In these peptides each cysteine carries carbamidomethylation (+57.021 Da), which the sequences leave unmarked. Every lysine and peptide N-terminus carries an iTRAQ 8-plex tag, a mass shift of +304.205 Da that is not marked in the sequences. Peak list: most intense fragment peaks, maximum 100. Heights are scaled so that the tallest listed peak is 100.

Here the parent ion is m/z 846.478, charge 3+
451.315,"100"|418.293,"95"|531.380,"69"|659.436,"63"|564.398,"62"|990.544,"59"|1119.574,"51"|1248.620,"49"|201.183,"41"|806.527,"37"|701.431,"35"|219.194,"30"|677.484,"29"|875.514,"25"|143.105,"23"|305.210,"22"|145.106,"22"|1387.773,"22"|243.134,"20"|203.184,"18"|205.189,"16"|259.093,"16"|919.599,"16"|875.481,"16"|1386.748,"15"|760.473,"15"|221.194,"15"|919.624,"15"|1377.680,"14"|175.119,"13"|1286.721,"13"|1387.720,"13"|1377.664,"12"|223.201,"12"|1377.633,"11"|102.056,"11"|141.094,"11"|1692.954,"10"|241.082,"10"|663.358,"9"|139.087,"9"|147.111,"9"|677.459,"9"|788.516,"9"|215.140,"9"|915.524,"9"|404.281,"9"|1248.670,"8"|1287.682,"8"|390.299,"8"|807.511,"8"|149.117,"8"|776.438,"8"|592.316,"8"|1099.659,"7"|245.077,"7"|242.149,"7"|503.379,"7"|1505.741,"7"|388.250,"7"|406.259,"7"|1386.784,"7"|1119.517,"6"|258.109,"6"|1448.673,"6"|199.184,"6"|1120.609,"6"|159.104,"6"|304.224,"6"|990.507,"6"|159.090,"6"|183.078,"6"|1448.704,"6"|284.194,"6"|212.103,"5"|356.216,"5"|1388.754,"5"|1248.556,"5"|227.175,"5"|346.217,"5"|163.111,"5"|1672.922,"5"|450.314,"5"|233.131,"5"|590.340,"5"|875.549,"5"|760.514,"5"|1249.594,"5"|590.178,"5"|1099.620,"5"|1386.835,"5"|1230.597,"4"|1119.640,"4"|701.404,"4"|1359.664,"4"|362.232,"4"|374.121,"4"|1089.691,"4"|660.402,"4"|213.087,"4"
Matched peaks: y1 (451.315); b1 (418.293); b2 (531.380); b3 (659.436); y2 (564.398); b6 (990.544); b7 (1119.574); b8 (1248.620); y4 (806.527); y3 (677.484); b5 (875.514); intact tag (305.210); int LE (243.134); int EE (259.093); b4 (760.473); y5 (919.624); b9 (1377.664); immonium E (102.056); int EE-H2O (241.082); y4-H2O (788.516); int LE-CO (215.140); a1 (390.299); int DE (245.077); int LQ (242.149); a2 (503.379); b11 (1505.741); int EAG (258.109); b10 (1448.704); int GLL (284.194); int LLE (356.216); int LL (227.175); b8-H2O (1230.597); y10-NH3²⁺ (701.404); b9-H2O (1359.664); int DEE (374.121)
Peptide: LLQTDDEEEAGLLELLK
Confidence in the match: confident, 99%
Molecular formula: C98[13C]14H189N25[15N]2O38; Intensity explained: 57%; Bonds covered: 16 of 16; From protein: Exportin-2 (CSE1L, A0ABI7ZRW1); Position in protein: 281-297; Species: Felis catus

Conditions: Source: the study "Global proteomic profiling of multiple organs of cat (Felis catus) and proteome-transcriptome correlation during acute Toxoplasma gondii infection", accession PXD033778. Source organism: Felis catus. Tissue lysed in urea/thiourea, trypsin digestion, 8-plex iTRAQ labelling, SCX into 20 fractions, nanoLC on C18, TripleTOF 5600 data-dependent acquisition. Experimental condition: time: 7 days post-infection. Digestion: trypsin. For these measurements the instrument was TripleTOF 5600.